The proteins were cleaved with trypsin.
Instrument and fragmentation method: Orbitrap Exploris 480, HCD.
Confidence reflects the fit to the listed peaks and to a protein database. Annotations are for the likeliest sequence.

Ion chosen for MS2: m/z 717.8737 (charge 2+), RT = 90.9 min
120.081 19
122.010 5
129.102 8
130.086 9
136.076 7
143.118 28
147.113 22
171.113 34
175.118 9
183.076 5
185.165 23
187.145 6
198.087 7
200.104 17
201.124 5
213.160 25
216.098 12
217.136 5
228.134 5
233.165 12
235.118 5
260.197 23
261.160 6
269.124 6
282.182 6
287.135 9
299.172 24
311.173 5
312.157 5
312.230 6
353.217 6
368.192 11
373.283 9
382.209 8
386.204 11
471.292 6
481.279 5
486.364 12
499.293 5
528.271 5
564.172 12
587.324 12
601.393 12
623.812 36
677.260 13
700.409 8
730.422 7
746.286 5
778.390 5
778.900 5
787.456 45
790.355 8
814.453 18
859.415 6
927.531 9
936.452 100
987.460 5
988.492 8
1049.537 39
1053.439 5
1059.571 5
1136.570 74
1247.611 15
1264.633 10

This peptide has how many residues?
Peptide length = 13 residues.

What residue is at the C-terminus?
K, lysine.

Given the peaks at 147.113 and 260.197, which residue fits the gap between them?
The gap is 113.084, which matches leucine or isoleucine (L/I), residue mass 113.084.

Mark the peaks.
129.10: y1-H2O
130.09: y1-NH3
143.12: a2
147.11: y1
171.11: b2
198.09: int QS-H2O
200.10: int AQ
201.12: int SL
216.10: int QS
260.20: y2
269.12: int AQS-H2O
287.14: int AQS
299.17: b3
368.19: b4-H2O
373.28: y3
386.20: b4
471.29: a5
481.28: b5-H2O
486.36: y4
499.29: b5
601.39: y5
623.81: y11-H2O(2+)
787.46: y7
936.45: y8
1049.54: y9
1136.57: y10
1247.61: y11-NH3
1264.63: y11

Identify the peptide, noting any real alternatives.
VAQSLC[+45.9877]GEDLIIK
Confidence in the match: 99%
Could also be: none found

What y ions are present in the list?
y1, y2, y3, y4, y5, y7, y8, y9, y10 and y11.